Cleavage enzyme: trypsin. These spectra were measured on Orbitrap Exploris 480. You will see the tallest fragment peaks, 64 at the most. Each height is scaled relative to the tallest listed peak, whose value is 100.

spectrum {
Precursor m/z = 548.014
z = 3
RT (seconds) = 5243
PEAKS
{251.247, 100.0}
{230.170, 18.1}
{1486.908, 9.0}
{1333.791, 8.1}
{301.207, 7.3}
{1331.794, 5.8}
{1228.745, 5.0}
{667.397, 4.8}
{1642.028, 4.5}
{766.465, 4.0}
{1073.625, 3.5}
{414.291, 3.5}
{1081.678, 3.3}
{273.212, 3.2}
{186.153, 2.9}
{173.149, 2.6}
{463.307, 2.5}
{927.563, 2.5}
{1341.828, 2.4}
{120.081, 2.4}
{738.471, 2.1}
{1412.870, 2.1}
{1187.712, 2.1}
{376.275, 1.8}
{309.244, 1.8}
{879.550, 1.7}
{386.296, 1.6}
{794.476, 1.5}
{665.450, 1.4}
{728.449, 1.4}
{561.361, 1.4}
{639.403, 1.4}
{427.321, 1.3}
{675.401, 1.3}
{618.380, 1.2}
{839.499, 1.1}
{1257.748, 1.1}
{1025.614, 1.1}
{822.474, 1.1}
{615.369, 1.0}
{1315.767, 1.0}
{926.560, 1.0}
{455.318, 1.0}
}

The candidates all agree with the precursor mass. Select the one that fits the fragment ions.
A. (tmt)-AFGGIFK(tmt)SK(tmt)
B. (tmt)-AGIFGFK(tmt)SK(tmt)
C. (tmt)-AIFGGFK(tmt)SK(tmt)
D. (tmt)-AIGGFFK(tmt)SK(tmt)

C: (tmt)-AIFGGFK(tmt)SK(tmt). b and y ions matched: 6 for A, 7 for B, 11 for C and 8 for D.

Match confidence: firm
Peak assignments:
- immonium F, 120.081
- intact tag, 230.170
- a1, 273.212
- b1, 301.207
- y1, 376.275
- a2, 386.296
- b2, 414.291
- y2, 463.307
- b3, 561.361
- b4, 618.380
- b5, 675.401
- a6, 794.476
- b6, 822.474
- y6, 1081.678
- y7, 1228.745
- y8, 1341.828
- prec, 1642.028